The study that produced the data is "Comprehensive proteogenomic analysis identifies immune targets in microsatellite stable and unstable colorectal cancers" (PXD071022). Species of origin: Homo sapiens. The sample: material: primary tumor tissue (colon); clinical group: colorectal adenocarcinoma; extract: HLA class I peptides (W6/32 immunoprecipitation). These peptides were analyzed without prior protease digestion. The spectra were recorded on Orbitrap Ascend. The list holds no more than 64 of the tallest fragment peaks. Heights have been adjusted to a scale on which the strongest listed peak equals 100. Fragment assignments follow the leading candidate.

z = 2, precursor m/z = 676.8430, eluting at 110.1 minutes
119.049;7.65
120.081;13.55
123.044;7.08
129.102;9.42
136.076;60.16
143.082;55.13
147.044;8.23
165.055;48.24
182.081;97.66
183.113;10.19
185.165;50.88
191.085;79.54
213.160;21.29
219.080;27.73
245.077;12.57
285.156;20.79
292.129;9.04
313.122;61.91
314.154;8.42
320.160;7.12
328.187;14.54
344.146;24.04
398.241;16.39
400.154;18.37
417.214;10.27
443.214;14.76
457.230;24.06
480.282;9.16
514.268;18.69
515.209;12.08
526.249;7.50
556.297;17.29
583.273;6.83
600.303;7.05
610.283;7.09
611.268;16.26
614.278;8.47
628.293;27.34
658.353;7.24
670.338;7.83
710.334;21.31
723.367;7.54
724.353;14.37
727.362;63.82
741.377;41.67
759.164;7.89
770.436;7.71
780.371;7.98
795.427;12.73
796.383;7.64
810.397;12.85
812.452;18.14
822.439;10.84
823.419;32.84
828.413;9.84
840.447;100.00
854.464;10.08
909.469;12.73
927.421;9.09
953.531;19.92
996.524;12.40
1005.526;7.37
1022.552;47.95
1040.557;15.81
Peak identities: 136.076 -> imm(Y) | 182.081 -> y1+ | 185.165 -> a2+ | 191.085 -> internal-SM-CO | 213.160 -> b2+ | 219.080 -> internal-SM | 245.077 -> internal-DE | 285.156 -> internal-NGL | 313.122 -> y2+ | 328.187 -> b3+ | 344.146 -> internal-VDE | 398.241 -> internal-NGLI | 400.154 -> y3+ | 443.214 -> internal-VDEV | 457.230 -> b4+ | 556.297 -> b5+ | 670.338 -> b6+ | 710.334 -> b7-NH3+ | 727.362 -> b7+ | 812.452 -> a8+ | 822.439 -> b8-H2O+ | 823.419 -> b8-NH3+ | 840.447 -> b8+ | 953.531 -> b9+ | 1022.552 -> b10-H2O+ | 1040.557 -> b10+
Possible identities:
1. IVDEVNGLISMY, high, 99%
Calculated mass: 1351.6694 Da | Matched intensity: 64% | Bond coverage: 10 of 11 | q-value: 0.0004 | From protein: 116 kDa U5 small nuclear ribonucleoprotein component (EFTUD2, Q15029) | Location: 281-292 | Observed mass: 1351.671 Da